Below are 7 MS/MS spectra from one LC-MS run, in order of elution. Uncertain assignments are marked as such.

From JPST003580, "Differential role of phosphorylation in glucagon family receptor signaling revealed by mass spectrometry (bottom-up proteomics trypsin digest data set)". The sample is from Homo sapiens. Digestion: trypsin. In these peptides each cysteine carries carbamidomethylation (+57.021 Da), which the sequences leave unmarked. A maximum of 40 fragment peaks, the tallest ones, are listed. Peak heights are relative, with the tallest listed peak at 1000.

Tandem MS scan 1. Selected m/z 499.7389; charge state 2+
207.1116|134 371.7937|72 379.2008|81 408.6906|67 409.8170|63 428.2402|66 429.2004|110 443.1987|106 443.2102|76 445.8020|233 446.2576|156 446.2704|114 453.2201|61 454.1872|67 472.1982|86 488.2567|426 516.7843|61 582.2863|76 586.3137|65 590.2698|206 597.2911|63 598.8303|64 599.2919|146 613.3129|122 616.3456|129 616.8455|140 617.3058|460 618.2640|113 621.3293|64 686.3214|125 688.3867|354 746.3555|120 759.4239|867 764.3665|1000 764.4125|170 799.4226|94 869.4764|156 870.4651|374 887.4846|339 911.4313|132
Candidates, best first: {"SFFEGHFK": 0.99}
Fragment matches:
207.1116|134(a2) 371.7937|72(none) 379.2008|81(none) 408.6906|67(none) 409.8170|63(none) 428.2402|66(none) 429.2004|110(none) 443.1987|106(none) 443.2102|76(none) 445.8020|233(none) 446.2576|156(none) 446.2704|114(none) 453.2201|61(none) 454.1872|67(none) 472.1982|86(none) 488.2567|426(y4) 516.7843|61(none) 582.2863|76(none) 586.3137|65(none) 590.2698|206(none) 597.2911|63(none) 598.8303|64(none) 599.2919|146(y5-H2O) 613.3129|122(none) 616.3456|129(none) 616.8455|140(none) 617.3058|460(y5) 618.2640|113(none) 621.3293|64(none) 686.3214|125(none) 688.3867|354(none) 746.3555|120(y6-H2O) 759.4239|867(none) 764.3665|1000(y6) 764.4125|170(none) 799.4226|94(none) 869.4764|156(none) 870.4651|374(none) 887.4846|339(none) 911.4313|132(y7)

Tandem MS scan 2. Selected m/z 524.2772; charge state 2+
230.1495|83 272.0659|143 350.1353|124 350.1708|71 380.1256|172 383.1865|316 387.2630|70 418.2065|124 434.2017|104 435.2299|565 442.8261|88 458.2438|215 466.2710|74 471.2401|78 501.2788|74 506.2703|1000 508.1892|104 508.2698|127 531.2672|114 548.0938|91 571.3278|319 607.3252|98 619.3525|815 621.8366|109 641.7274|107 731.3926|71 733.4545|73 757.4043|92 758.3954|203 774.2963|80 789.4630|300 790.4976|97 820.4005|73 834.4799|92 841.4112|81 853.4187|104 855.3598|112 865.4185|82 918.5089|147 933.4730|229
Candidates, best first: {"EEGLLAPYR": 0.99}
Fragment matches:
230.1495|83(none) 272.0659|143(none) 350.1353|124(none) 350.1708|71(none) 380.1256|172(none) 383.1865|316(none) 387.2630|70(none) 418.2065|124(y3-NH3) 434.2017|104(none) 435.2299|565(y3) 442.8261|88(none) 458.2438|215(none) 466.2710|74(none) 471.2401|78(none) 501.2788|74(none) 506.2703|1000(y4) 508.1892|104(none) 508.2698|127(none) 531.2672|114(none) 548.0938|91(none) 571.3278|319(none) 607.3252|98(none) 619.3525|815(y5) 621.8366|109(none) 641.7274|107(none) 731.3926|71(none) 733.4545|73(none) 757.4043|92(none) 758.3954|203(none) 774.2963|80(none) 789.4630|300(y7) 790.4976|97(none) 820.4005|73(none) 834.4799|92(none) 841.4112|81(none) 853.4187|104(none) 855.3598|112(none) 865.4185|82(none) 918.5089|147(y8) 933.4730|229(none)

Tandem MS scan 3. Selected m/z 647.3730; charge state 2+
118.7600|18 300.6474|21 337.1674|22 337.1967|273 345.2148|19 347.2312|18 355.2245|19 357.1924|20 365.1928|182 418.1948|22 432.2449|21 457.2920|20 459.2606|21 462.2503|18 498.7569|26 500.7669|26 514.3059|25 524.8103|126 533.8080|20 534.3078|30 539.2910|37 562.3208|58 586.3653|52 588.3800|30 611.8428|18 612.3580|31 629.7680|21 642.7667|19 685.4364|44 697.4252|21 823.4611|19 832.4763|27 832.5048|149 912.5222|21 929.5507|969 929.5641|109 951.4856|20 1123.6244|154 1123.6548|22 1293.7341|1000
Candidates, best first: {"AVGHPFVIQLGR": 0.99}
Fragment matches:
118.7600|18(none) 300.6474|21(none) 337.1674|22(none) 337.1967|273(a4) 345.2148|19(none) 347.2312|18(none) 355.2245|19(none) 357.1924|20(none) 365.1928|182(b4) 418.1948|22(none) 432.2449|21(none) 457.2920|20(none) 459.2606|21(none) 462.2503|18(b5) 498.7569|26(none) 500.7669|26(none) 514.3059|25(none) 524.8103|126(none) 533.8080|20(y9 2+) 534.3078|30(none) 539.2910|37(none) 562.3208|58(y10 2+) 586.3653|52(y5) 588.3800|30(none) 611.8428|18(none) 612.3580|31(none) 629.7680|21(none) 642.7667|19(none) 685.4364|44(y6) 697.4252|21(none) 823.4611|19(none) 832.4763|27(none) 832.5048|149(y7) 912.5222|21(y8-NH3) 929.5507|969(y8) 929.5641|109(none) 951.4856|20(none) 1123.6244|154(y10) 1123.6548|22(none) 1293.7341|1000(prec)

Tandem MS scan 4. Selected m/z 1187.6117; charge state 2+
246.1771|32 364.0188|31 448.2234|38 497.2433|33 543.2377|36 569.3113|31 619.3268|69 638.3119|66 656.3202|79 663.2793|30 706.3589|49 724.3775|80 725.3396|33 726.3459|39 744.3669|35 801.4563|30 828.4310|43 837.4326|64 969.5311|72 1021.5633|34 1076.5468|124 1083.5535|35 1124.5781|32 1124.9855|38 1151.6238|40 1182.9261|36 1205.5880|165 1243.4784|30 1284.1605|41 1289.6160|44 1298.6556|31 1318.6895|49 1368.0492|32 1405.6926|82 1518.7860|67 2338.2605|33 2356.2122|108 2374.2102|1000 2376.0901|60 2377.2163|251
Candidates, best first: {"EDQLGLSLLSLEQLESEETLK": 0.90}
Fragment matches:
246.1771|32(none) 364.0188|31(none) 448.2234|38(none) 497.2433|33(none) 543.2377|36(b5) 569.3113|31(none) 619.3268|69(y5) 638.3119|66(b6-H2O) 656.3202|79(b6) 663.2793|30(none) 706.3589|49(y6) 724.3775|80(none) 725.3396|33(b7-H2O) 726.3459|39(none) 744.3669|35(none) 801.4563|30(none) 828.4310|43(none) 837.4326|64(none) 969.5311|72(b9) 1021.5633|34(none) 1076.5468|124(y9) 1083.5535|35(none) 1124.5781|32(none) 1124.9855|38(none) 1151.6238|40(b11-H2O) 1182.9261|36(none) 1205.5880|165(y10) 1243.4784|30(none) 1284.1605|41(none) 1289.6160|44(none) 1298.6556|31(none) 1318.6895|49(y11) 1368.0492|32(none) 1405.6926|82(y12) 1518.7860|67(y13) 2338.2605|33(none) 2356.2122|108(none) 2374.2102|1000(prec) 2376.0901|60(none) 2377.2163|251(none)

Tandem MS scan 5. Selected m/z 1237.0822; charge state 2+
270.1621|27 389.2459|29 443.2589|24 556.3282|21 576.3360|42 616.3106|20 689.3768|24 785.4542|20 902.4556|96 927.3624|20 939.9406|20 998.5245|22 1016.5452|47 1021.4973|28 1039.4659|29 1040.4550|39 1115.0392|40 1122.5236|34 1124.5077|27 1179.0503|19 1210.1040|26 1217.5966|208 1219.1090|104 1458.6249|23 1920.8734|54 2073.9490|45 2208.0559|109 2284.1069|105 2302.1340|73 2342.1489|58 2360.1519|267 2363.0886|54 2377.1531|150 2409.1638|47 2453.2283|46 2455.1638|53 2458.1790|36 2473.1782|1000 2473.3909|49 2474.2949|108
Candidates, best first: {"LIESLSQMLSM[Oxidation]GFSDEGGWLTR": 0.60}
Fragment matches:
270.1621|27(none) 389.2459|29(y3) 443.2589|24(none) 556.3282|21(b5) 576.3360|42(none) 616.3106|20(none) 689.3768|24(none) 785.4542|20(none) 902.4556|96(b8) 927.3624|20(none) 939.9406|20(none) 998.5245|22(none) 1016.5452|47(none) 1021.4973|28(none) 1039.4659|29(none) 1040.4550|39(none) 1115.0392|40(none) 1122.5236|34(none) 1124.5077|27(none) 1179.0503|19(none) 1210.1040|26(none) 1217.5966|208(none) 1219.1090|104(none) 1458.6249|23(y13) 1920.8734|54(none) 2073.9490|45(none) 2208.0559|109(none) 2284.1069|105(none) 2302.1340|73(none) 2342.1489|58(none) 2360.1519|267(none) 2363.0886|54(none) 2377.1531|150(none) 2409.1638|47(none) 2453.2283|46(none) 2455.1638|53(none) 2458.1790|36(none) 2473.1782|1000(none) 2473.3909|49(none) 2474.2949|108(none)

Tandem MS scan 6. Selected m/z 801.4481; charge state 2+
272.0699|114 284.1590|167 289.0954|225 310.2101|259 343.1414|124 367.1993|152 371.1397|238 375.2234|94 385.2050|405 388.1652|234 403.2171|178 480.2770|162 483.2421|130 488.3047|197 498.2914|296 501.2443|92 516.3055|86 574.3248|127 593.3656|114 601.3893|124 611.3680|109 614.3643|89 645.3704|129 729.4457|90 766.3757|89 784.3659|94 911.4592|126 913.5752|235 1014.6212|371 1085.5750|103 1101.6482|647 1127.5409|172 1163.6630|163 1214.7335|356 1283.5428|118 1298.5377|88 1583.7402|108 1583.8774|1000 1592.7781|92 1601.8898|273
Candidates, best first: {"QCVLSTLAQLLLDK": 0.99}
Fragment matches:
272.0699|114(b2-NH3) 284.1590|167(none) 289.0954|225(b2) 310.2101|259(none) 343.1414|124(none) 367.1993|152(none) 371.1397|238(b3-NH3) 375.2234|94(y3) 385.2050|405(none) 388.1652|234(b3) 403.2171|178(none) 480.2770|162(none) 483.2421|130(b4-H2O) 488.3047|197(y4) 498.2914|296(none) 501.2443|92(b4) 516.3055|86(none) 574.3248|127(none) 593.3656|114(none) 601.3893|124(y5) 611.3680|109(none) 614.3643|89(none) 645.3704|129(none) 729.4457|90(y6) 766.3757|89(none) 784.3659|94(none) 911.4592|126(none) 913.5752|235(y8) 1014.6212|371(y9) 1085.5750|103(none) 1101.6482|647(y10) 1127.5409|172(none) 1163.6630|163(none) 1214.7335|356(y11) 1283.5428|118(none) 1298.5377|88(none) 1583.7402|108(none) 1583.8774|1000(none) 1592.7781|92(none) 1601.8898|273(prec)

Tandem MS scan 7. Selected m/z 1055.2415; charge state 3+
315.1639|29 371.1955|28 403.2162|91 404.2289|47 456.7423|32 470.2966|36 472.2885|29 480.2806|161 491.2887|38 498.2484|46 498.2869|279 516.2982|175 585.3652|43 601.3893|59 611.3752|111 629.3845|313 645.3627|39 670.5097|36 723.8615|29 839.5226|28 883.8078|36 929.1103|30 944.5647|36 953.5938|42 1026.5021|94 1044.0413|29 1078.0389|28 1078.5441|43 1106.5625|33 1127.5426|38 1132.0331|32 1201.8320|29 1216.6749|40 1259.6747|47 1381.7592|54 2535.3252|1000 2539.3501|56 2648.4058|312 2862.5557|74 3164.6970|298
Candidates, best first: {"STLTLIPLLGVHEVVFAFVTDEHAQGTLR": 0.90}
Fragment matches:
315.1639|29(none) 371.1955|28(none) 403.2162|91(b4) 404.2289|47(none) 456.7423|32(none) 470.2966|36(none) 472.2885|29(none) 480.2806|161(none) 491.2887|38(none) 498.2484|46(none) 498.2869|279(b5-H2O) 516.2982|175(b5) 585.3652|43(none) 601.3893|59(a6) 611.3752|111(b6-H2O) 629.3845|313(b6) 645.3627|39(y6) 670.5097|36(none) 723.8615|29(none) 839.5226|28(b8) 883.8078|36(none) 929.1103|30(none) 944.5647|36(none) 953.5938|42(none) 1026.5021|94(y9) 1044.0413|29(none) 1078.0389|28(y19 2+) 1078.5441|43(y19 2+ 13C) 1106.5625|33(y20 2+) 1127.5426|38(y10) 1132.0331|32(none) 1201.8320|29(none) 1216.6749|40(none) 1259.6747|47(y23-NH3 2+) 1381.7592|54(none) 2535.3252|1000(y23) 2539.3501|56(none) 2648.4058|312(y24) 2862.5557|74(y26) 3164.6970|298(none)